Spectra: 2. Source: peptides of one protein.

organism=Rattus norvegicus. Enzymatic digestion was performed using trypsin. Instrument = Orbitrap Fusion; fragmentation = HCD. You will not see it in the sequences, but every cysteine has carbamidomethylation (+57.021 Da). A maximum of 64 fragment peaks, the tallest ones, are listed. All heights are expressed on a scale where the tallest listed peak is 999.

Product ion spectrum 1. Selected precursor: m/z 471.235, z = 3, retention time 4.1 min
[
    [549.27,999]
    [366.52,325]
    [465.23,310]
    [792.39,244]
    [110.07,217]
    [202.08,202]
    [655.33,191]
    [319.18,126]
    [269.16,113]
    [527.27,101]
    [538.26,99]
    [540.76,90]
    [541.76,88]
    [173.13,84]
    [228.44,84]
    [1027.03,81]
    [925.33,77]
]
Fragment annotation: 319.18 = y3; 527.27 = y5; 655.33 = y6; 792.39 = y7; 465.23 = y8++; 549.27 = y10++; 202.08 = b3; 540.76 = y10-NH3++; 538.26 = b11-H2O++; 110.07 = imm(H)
Hits: {"GGSLPAHHQAHGSR": 0.99}

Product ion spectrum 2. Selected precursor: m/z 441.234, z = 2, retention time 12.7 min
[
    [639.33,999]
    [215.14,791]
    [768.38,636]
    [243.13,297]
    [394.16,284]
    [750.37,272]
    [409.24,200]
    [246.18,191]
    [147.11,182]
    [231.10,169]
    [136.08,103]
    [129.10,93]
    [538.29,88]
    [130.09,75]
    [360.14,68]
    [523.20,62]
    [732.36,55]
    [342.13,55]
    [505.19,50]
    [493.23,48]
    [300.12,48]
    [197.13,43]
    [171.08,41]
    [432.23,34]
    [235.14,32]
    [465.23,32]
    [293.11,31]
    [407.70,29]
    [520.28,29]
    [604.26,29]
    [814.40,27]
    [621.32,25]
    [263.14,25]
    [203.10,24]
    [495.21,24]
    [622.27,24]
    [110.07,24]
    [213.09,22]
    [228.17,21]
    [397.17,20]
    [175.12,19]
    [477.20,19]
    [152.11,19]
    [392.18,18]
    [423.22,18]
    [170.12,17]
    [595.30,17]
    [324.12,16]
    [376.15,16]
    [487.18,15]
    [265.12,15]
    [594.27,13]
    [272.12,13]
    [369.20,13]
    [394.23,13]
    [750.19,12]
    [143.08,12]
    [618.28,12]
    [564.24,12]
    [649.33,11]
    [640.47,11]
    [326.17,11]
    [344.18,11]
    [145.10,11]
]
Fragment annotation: 147.11 = y1; 246.18 = y2; 409.24 = y3; 538.29 = y4; 639.33 = y5; 768.38 = y6; 243.13 = b2; 344.18 = b3; 129.10 = y1-H2O; 130.09 = y1-NH3; 228.17 = y2-H2O; 520.28 = y4-H2O; 621.32 = y5-H2O; 750.37 = y6-H2O; 326.17 = b3-H2O; 618.28 = b5-H2O; 215.14 = a2; 432.23 = precursor-H2O++; 203.10 = internal-ET-CO; 213.09 = internal-ET-H2O; 231.10 = internal-ET; 235.14 = internal-YV-CO; 263.14 = internal-YV; 265.12 = internal-EY-CO; 293.11 = internal-EY; 342.13 = internal-ETE-H2O; 360.14 = internal-ETE; 376.15 = internal-TEY-H2O; 392.18 = internal-EYV; 394.16 = internal-TEY; 493.23 = internal-TEYV; 523.20 = internal-ETEY; 136.08 = imm(Y)
Hits: {"LETEYVK": 0.99}

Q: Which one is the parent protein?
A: Heparan sulfate proteoglycan 2 (Hspg2, F1LTJ5).